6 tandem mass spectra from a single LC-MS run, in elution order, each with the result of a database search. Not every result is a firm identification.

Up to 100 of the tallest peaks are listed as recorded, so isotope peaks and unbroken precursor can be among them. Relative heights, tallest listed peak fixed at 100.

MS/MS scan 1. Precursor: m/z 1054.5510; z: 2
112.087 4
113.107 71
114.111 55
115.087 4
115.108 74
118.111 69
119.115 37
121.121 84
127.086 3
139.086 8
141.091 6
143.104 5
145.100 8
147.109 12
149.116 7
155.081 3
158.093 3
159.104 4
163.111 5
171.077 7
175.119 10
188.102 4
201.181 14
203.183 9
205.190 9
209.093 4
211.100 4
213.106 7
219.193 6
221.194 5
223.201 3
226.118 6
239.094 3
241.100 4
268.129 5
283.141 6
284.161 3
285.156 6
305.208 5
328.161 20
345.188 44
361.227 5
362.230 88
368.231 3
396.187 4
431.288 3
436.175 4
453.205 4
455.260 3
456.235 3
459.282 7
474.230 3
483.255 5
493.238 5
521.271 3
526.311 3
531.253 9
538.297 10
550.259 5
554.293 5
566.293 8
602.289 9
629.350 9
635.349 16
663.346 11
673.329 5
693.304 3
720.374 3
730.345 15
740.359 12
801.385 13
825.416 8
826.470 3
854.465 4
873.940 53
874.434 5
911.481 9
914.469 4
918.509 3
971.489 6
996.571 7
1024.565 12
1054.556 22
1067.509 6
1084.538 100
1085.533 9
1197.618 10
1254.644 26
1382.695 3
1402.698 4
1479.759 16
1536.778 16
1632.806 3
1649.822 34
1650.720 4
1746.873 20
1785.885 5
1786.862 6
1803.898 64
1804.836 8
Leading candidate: (itraq8)-GPP(ox)GPQGLP(ox)GLAGAAGEP(ox)GR
Probability correct: 0.75
Other candidates: none found
Labelled peaks: 175.12 y1 | 345.19 y3 | 474.23 y4 | 531.25 y5 | 602.29 y6 | 673.33 y7 | 730.35 y8 | 801.39 y9 | 914.47 y10 | 971.49 y11 | 1084.54 y12 | 1197.62 y13 | 1254.64 y14 | 1382.70 y15 | 1479.76 y16 | 1536.78 y17 | 1649.82 y18 | 825.42 y18^2+ | 1746.87 y19 | 873.94 y19^2+ | 362.23 b1 | 459.28 b2 | 629.35 b4 | 854.47 b6 | 911.48 b7 | 1024.57 b8 | 158.09 y1-NH3 | 328.16 y3-NH3 | 1067.51 y12-NH3 | 1632.81 y18-NH3 | 431.29 a2 | 826.47 a6 | 996.57 a8 | 1054.56 prec^2+ | 127.09 int(GP-CO) | 155.08 int(GP) | 171.08 int(P(ox)G) | 226.12 int(PQ) | 268.13 int(PP(ox)G) | 283.14 int(GPQ) | 284.16 int(GLP(ox)) | 396.19 int(P(ox)GPQ) | 453.21 int(P(ox)GPQG) | 483.26 int(P(ox)GLAGA) | 493.24 int(PP(ox)GPQ) | 550.26 int(PP(ox)GPQG) | 566.29 int(P(ox)GPQGL) | 112.09 Imm-R-NH3 | 113.11 tag reporter | 114.11 tag reporter | 115.11 tag reporter | 118.11 tag reporter | 119.12 tag reporter | 121.12 tag reporter | 874.43 y19^2+ 13C | 1085.53 y12 13C

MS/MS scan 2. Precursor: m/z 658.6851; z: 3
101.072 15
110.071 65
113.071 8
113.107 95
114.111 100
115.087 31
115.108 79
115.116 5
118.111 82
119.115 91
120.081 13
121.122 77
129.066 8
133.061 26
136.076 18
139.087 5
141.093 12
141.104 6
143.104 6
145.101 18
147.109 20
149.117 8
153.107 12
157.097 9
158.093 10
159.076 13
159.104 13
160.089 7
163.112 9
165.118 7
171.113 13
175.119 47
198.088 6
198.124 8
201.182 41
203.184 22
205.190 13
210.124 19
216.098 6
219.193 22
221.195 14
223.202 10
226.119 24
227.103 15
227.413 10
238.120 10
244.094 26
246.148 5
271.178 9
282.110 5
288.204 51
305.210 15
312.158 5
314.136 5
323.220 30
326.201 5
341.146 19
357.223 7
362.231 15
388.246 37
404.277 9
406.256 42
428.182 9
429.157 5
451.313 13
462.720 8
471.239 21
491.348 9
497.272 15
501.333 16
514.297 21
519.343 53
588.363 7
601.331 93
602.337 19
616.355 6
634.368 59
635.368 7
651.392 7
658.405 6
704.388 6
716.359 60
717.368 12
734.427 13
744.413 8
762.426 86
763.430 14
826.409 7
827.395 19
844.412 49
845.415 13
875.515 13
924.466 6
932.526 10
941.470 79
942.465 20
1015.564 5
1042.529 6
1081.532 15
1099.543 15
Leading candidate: (itraq8)-TLN(deam)QLGTPQDSPELR
Probability correct: 0.99
Other candidates: none found
PTMs: an iTRAQ 8-plex tag on the N-terminus and deamidation on N3
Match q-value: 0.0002
From protein: Syntaxin-7 (STX7, A0A452ENI2)
Residues: 35-49
Labelled peaks: 175.12 y1 | 288.20 y2 | 514.30 y4 | 601.33 y5 | 716.36 y6 | 844.41 y7 | 941.47 y8 | 471.24 y8^2+ | 1042.53 y9 | 1099.54 y10 | 406.26 b1 | 519.34 b2 | 634.37 b3 | 762.43 b4 | 875.52 b5 | 932.53 b6 | 158.09 y1-NH3 | 271.18 y2-NH3 | 497.27 y4-NH3 | 826.41 y7-H2O | 827.40 y7-NH3 | 462.72 y8-NH3^2+ | 1081.53 y10-H2O | 501.33 b2-H2O | 616.36 b3-H2O | 744.41 b4-H2O | 1015.56 b7-H2O | 491.35 a2 | 159.08 int(GT) | 171.11 int(LG) | 198.12 int(PQ-CO) | 216.10 int(N(deam)Q-CO) | 226.12 int(PQ) | 227.10 int(PE) | 244.09 int(N(deam)Q) | 314.14 int(SPE) | 341.15 int(PQD) | 428.18 int(PQDS) | 101.07 Imm-Q | 113.11 tag reporter | 114.11 tag reporter | 115.11 tag reporter | 115.12 tag reporter | 118.11 tag reporter | 119.12 tag reporter | 121.12 tag reporter | 602.34 y5 13C | 635.37 b3 13C | 717.37 y6 13C | 763.43 b4 13C | 845.42 y7 13C | 942.47 y8 13C

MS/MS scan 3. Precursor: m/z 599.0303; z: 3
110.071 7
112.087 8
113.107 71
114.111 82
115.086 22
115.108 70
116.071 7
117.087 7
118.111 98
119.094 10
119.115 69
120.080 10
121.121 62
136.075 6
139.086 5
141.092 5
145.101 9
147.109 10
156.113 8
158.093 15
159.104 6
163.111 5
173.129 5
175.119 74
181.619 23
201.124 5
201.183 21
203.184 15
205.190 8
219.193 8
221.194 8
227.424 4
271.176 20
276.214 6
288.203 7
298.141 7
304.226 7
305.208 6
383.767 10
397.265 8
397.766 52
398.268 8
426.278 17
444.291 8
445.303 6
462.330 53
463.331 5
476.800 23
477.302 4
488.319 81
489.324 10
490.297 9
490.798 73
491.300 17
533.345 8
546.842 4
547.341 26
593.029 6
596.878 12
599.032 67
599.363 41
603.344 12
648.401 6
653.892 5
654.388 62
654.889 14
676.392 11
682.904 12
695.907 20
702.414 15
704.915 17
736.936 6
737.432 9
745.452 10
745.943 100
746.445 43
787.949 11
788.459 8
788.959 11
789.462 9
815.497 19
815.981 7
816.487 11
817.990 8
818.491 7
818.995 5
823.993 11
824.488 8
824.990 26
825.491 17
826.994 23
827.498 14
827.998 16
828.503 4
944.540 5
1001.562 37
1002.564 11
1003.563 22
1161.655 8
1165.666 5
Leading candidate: (itraq8)-K(itraq8)GE(cam)IVDTVLR
Probability correct: 0.60
Other candidates: none found
Labelled peaks: 175.12 y1 | 288.20 y2 | 488.32 y4 | 603.34 y5 | 702.41 y6 | 815.50 y7 | 1001.56 y8 | 397.77 b2^2+ | 490.80 b3^2+ | 547.34 b4^2+ | 596.88 b5^2+ | 654.39 b6^2+ | 704.92 b7^2+ | 158.09 y1-NH3 | 271.18 y2-NH3 | 695.91 b7-H2O^2+ | 745.45 b8-H2O^2+ | 745.94 b8-NH3^2+ | 593.03 prec-H2O^3+ | 599.03 prec^3+ | 173.13 int(TV-CO) | 201.12 int(TV) | 112.09 Imm-R-NH3 | 113.11 tag reporter | 114.11 tag reporter | 115.11 tag reporter | 118.11 tag reporter | 119.12 tag reporter | 121.12 tag reporter | 398.27 b2^2+ 13C | 489.32 y4 13C | 491.30 b3^2+ 13C | 599.36 prec^3+ 13C | 654.89 b6^2+ 13C | 746.45 b8-NH3^2+ 13C | 1002.56 y8 13C

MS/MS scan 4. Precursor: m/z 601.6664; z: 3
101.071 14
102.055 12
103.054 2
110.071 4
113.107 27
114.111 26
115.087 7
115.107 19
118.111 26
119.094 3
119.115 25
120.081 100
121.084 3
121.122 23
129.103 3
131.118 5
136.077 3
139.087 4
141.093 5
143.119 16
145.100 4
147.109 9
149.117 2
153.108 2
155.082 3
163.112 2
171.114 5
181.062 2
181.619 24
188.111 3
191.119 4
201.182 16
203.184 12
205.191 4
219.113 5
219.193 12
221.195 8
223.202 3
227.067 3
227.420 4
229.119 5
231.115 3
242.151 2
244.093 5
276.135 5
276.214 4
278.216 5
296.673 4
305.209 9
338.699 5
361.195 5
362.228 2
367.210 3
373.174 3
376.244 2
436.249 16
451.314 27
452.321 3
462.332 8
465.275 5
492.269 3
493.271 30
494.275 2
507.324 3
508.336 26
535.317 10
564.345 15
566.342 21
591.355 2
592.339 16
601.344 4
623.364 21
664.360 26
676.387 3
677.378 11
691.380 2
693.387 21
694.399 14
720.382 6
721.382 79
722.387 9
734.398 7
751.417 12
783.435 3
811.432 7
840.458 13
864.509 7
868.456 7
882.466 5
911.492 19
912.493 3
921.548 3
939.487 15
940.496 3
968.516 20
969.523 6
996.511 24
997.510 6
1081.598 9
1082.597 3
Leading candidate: (itraq8)-M(cam)VEFAGLQDK(itraq8)
Probability correct: 0.55
Other candidates: (itraq8)-MVE(cam)FAGLQDK(itraq8) [0.15]
Same sequence; the site is what is uncertain.
Labelled peaks (top candidate): 451.31 y1 | 566.34 y2 | 694.40 y3 | 864.51 y5 | 493.27 b1 | 592.34 b2 | 721.38 b3 | 868.46 b4 | 939.49 b5 | 996.51 b6 | 676.39 y3-H2O | 677.38 y3-NH3 | 338.70 y3-H2O^2+ | 465.28 a1 | 564.35 a2 | 693.39 a3 | 840.46 a4 | 911.49 a5 | 968.52 a6 | 242.15 int(AGL) | 276.14 int(FAG) | 101.07 Imm-Q | 102.06 Imm-E | 305.21 cleaved tag | 113.11 tag reporter | 114.11 tag reporter | 115.11 tag reporter | 118.11 tag reporter | 119.12 tag reporter | 121.12 tag reporter | 452.32 y1 13C | 494.28 b1 13C | 722.39 b3 13C | 912.49 a5 13C | 940.50 b5 13C | 969.52 a6 13C | 997.51 b6 13C

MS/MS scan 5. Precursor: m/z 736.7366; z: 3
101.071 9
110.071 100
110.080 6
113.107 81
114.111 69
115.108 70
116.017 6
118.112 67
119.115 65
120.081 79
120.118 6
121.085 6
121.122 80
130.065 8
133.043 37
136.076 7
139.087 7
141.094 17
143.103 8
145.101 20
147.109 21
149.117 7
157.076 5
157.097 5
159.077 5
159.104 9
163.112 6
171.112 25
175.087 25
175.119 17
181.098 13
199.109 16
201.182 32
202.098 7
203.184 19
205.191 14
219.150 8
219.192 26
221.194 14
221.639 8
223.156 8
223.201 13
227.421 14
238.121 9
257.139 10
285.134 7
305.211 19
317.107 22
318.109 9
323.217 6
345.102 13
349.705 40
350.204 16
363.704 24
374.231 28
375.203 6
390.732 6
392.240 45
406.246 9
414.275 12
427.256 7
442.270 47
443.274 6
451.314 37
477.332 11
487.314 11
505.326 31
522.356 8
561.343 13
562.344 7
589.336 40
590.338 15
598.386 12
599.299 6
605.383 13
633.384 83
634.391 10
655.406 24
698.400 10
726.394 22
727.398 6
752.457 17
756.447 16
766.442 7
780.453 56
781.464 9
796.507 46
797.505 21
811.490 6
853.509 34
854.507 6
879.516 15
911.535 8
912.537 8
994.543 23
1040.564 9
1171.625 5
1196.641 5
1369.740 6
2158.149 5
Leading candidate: (itraq8)-HFHIPTMEN(deam)GPQLILR
Probability correct: 0.99
Other candidates: none found
PTMs: an iTRAQ 8-plex tag on the N-terminus and deamidation on N9
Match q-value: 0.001
From protein: Branched-chain-amino-acid aminotransferase (BCAT2, A0A452DW49)
Residues: 357-372
Labelled peaks: 175.12 y1 | 796.51 y7 | 911.54 y8 | 1040.56 y9 | 1171.63 y10 | 1369.74 y12 | 442.27 b1 | 221.64 b1^2+ | 589.34 b2 | 726.39 b3 | 363.70 b3^2+ | 414.28 a1 | 561.34 a2 | 698.40 a3 | 101.07 Imm-Q | 110.07 Imm-H | 305.21 cleaved tag | 113.11 tag reporter | 114.11 tag reporter | 115.11 tag reporter | 118.11 tag reporter | 119.12 tag reporter | 120.12 tag reporter | 121.12 tag reporter | 443.27 b1 13C | 562.34 a2 13C | 590.34 b2 13C | 727.40 b3 13C | 797.51 y7 13C | 912.54 y8 13C

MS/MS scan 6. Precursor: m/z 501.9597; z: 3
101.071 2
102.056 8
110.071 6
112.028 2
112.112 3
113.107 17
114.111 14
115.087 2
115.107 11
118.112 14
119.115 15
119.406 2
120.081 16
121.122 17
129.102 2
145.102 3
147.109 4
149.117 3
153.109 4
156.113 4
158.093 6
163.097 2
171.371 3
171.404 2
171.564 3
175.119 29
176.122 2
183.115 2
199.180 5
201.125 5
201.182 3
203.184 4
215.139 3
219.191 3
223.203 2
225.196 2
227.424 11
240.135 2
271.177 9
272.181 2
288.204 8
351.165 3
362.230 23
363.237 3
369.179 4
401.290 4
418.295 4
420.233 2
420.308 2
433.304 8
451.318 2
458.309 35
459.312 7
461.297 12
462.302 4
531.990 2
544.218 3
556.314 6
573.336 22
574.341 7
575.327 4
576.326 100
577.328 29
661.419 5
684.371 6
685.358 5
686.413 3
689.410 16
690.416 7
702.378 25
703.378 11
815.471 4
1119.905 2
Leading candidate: (itraq8)-GVDLLEN(deam)GLLR
Probability correct: 0.99
Other candidates: none found
PTMs: an iTRAQ 8-plex tag on the N-terminus and deamidation on N7
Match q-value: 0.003
Labelled peaks: 175.12 y1 | 288.20 y2 | 401.29 y3 | 458.31 y4 | 573.34 y5 | 702.38 y6 | 815.47 y7 | 362.23 b1 | 461.30 b2 | 576.33 b3 | 689.41 b4 | 158.09 y1-NH3 | 271.18 y2-NH3 | 556.31 y5-NH3 | 684.37 y6-H2O | 685.36 y6-NH3 | 433.30 a2 | 661.42 a4 | 102.06 Imm-E | 113.11 tag reporter | 114.11 tag reporter | 115.11 tag reporter | 118.11 tag reporter | 119.12 tag reporter | 121.12 tag reporter | 176.12 y1 13C | 272.18 y2-NH3 13C | 363.24 b1 13C | 459.31 y4 13C | 462.30 b2 13C | 574.34 y5 13C | 577.33 b3 13C | 690.42 b4 13C | 703.38 y6 13C

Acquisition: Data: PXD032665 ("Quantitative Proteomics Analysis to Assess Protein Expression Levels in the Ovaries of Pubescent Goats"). Biological source: Capra hircus. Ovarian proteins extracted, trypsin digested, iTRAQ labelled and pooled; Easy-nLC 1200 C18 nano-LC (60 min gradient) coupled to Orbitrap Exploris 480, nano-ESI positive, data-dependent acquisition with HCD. Experimental condition: strain: Anhui white goat; material: ovary; itraq mix: prepubertal and pubertal ovaries. Proteolytic enzyme: trypsin.